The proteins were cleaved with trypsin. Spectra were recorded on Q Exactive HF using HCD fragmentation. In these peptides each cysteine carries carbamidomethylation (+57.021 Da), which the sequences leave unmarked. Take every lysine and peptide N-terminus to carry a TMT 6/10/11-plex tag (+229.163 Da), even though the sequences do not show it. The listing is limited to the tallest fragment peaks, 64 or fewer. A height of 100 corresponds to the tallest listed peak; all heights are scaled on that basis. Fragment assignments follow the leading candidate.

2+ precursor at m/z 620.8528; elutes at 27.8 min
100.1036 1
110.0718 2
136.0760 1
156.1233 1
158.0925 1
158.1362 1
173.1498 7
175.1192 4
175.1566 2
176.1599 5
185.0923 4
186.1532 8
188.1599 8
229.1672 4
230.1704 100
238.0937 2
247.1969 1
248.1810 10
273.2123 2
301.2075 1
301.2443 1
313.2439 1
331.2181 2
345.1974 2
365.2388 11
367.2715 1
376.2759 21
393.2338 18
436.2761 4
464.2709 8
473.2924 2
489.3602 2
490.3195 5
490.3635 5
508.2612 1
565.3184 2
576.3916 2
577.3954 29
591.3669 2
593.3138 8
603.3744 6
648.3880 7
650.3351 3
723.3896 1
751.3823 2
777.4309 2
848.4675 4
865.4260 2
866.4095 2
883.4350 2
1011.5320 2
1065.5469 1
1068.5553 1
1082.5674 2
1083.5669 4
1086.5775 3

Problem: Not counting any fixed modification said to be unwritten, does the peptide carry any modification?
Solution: None to report.

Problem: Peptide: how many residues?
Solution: 7 residues long.

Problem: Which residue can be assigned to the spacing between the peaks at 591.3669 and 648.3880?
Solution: They sit 57.0211 apart, and that matches glycine (G) (residue mass 57.0215).

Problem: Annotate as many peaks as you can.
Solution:
ion	m/z
y1	376.2759
y2	490.3195
y3	591.3669
y4	648.3880
y5	777.4309
y6	848.4675
b1	393.2338
b2	464.2709
b3	593.3138
b4	650.3351
b5	751.3823
b6	865.4260
y2-NH3	473.2924
a1	365.2388
a2	436.2761
a3	565.3184
a5	723.3896
imm(Y)	136.0760
tag ion	230.1704

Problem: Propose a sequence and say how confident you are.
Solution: YAEGTNK [99%]